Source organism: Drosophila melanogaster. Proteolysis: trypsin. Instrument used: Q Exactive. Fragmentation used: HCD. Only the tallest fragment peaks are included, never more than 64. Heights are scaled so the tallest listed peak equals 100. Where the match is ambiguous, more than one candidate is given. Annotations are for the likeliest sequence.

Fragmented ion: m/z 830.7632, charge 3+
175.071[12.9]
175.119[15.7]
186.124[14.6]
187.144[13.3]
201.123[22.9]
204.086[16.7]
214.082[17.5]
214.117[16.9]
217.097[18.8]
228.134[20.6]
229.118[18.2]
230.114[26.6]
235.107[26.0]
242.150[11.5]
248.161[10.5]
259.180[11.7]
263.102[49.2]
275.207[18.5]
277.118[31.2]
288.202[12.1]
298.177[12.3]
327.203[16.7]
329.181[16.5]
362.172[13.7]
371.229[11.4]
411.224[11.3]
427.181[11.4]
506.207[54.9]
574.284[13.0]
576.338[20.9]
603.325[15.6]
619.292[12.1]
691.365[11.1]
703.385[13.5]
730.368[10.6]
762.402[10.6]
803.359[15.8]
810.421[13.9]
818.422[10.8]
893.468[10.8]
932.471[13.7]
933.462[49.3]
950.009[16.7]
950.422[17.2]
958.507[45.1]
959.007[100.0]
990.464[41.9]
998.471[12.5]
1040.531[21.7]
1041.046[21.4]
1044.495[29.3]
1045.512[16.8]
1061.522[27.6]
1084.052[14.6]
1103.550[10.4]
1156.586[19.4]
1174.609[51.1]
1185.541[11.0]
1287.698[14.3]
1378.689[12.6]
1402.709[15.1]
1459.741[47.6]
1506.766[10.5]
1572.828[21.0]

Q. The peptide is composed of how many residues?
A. The peptide has 23 residues.

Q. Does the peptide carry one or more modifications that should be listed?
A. Yes, the peptide bears deamidation on N11.

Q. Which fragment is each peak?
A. 275.207 y2 +KK | 576.338 y5 +SVD | 691.365 y6 +D | 762.402 y7 +A | 933.462 y9 +GN | 1061.522 y10 +Q | 1174.609 y11 +I | 1287.698 y12 +I | 1402.709 y13 +N(deam) | 1459.741 y14 +G | 730.368 y14^2+ | 1572.828 y15 +L | 893.468 y17^2+ +NV | 950.009 y18^2+ +I | 263.102 b2 +FD | 362.172 b3 +V | 1044.495 y10-NH3 | 1156.586 y11-H2O | 235.107 a2 | 327.203 INV internal | 329.181 TIN internal

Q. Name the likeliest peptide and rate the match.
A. FDVETINVLGN(deam)IIQGNADSVDKK - 0.98

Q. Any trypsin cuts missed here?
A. Number missed: 1, directly after K22.